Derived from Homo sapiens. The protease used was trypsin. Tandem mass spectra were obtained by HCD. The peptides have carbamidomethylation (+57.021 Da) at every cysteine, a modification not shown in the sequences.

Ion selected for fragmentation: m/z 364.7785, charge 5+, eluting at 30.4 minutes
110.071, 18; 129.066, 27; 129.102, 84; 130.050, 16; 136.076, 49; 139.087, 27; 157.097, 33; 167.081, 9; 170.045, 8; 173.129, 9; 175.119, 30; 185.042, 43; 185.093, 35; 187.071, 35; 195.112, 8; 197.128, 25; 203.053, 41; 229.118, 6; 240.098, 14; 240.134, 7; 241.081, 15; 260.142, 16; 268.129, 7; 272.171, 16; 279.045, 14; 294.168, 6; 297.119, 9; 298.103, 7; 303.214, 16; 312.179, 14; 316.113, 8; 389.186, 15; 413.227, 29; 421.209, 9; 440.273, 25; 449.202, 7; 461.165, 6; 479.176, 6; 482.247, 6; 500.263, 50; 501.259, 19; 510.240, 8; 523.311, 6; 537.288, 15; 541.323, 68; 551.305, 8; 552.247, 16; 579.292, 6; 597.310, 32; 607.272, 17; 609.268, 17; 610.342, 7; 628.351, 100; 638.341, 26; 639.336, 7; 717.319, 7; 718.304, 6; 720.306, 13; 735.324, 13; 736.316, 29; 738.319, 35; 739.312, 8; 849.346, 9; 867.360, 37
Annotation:
ion	m/z
y5	628.351
y1-H2O	129.102
y4	541.323
imm(Y)	136.076
b7	867.360
b6	738.319
y10-H2O++	597.310
y3	440.273
imm(H)	110.071
b5	609.268
b4	552.247
b2	260.142
y2	303.214
b3	389.186
b6-H2O	720.306
b7-H2O	849.346
int. KEY	421.209
int. GEQ(deam)	316.113
y5-H2O	610.342
int. GEQ(deam)-H2O	298.103
int. STHR	482.247
int. EYGE	479.176
y4-H2O	523.311
ID: MKEYGEQ(deam)IDPSTHRK
Certainty: 0.98
Formula: C77H122N22O27S
Error: -0.5 ppm
Backbone bonds with an ion: 10 of 14
Protein match: Protein canopy homolog 2 (CNPY2, Q9Y2B0)
Protein's organism: Homo sapiens
Precursor neutral mass: 1818.856 Da